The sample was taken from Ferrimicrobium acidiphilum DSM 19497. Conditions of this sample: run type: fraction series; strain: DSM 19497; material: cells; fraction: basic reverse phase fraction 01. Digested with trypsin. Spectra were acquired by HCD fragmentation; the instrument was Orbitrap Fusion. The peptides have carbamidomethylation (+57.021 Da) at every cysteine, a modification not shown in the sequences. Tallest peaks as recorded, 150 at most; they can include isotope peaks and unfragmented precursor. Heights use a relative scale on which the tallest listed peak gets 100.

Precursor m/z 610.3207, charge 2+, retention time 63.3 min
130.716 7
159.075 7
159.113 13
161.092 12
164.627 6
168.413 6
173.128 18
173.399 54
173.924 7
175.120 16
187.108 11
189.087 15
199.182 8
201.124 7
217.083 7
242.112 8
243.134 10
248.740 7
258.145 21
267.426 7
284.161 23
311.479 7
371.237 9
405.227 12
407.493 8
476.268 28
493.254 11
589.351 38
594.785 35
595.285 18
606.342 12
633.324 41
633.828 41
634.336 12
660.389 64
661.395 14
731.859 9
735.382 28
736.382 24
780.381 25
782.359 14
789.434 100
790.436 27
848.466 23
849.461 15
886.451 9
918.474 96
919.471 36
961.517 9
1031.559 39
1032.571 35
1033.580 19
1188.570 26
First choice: TSLEEALAMVR (secure, 99%)
Elemental formula: C51H90N14O18S | Monoisotopic mass: 1218.6278 Da | Share of listed intensity explained: 53% | Bond coverage: 8 of 10 | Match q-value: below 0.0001 | Protein: Citramalate synthase (leuA2, A0A0D8FW24) | Protein positions: 80-90 | Measured neutral mass: 1218.627 Da
Fragment matches: 175.12 (y1), 405.23 (y3), 476.27 (y4), 589.35 (y5), 660.39 (y6), 789.43 (y7), 918.47 (y8), 1031.56 (y9), 189.09 (b2), 284.16 (b3-H2O), 161.09 (a2), 173.13 (internal-SL-CO), 201.12 (internal-SL), 243.13 (internal-LE), 661.40 (y6 13C), 790.44 (y7 13C), 919.47 (y8 13C), 1032.57 (y9 13C), 1033.58 (y9 13C2)